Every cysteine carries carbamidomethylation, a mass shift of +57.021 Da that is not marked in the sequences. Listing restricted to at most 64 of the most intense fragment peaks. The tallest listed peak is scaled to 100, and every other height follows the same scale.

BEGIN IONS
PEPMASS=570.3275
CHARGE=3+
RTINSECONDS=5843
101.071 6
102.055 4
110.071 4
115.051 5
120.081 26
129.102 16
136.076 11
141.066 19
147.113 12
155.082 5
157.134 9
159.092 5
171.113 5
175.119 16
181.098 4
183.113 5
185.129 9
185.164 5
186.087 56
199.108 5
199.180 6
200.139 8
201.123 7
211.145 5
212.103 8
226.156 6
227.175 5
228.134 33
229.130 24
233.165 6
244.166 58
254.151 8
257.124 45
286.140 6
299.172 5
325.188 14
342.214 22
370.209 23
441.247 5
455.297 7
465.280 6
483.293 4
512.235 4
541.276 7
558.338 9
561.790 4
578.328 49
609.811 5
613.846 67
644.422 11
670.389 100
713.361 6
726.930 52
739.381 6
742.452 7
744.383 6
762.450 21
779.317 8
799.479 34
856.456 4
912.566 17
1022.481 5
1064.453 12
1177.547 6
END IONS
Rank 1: GGAALLAPEAVDVLTRR 0.99
PTMs: none; Elemental formula: C74H129N23O23; Theoretical neutral mass: 1707.9632 Da; Error: -1.5 ppm; Backbone bonds with an ion: 9 of 16; Precursor neutral mass: 1707.961 Da
Assignments: imm E = 102.055 | b(2)+ = 115.051 | internal AL-CO = 157.134 | internal AV = 171.113 | y(1)+ = 175.119 | internal AL = 185.129 | b(3)+ = 186.087 | internal LL-CO = 199.180 | internal LL = 227.175 | a(4)+ = 229.130 | b(4)+ = 257.124 | internal AVD = 286.140 | a(5)+ = 342.214 | b(5)+ = 370.209 | a(6)+ = 455.297 | y(8)++ = 465.280 | b(6)+ = 483.293 | internal PEAVD = 512.235 | y(10)++ = 578.328 | y(11)++ = 613.846 | y(5)+ = 644.422 | y(12)++ = 670.389 | y(13)++ = 726.930 | y(14)++ = 762.450

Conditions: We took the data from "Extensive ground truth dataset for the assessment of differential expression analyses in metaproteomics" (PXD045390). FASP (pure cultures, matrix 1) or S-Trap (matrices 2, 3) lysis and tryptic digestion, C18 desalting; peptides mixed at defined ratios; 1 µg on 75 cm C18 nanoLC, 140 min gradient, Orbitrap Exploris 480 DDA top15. The digesting enzyme was trypsin. Spectra were recorded on Orbitrap Exploris 480 using HCD fragmentation.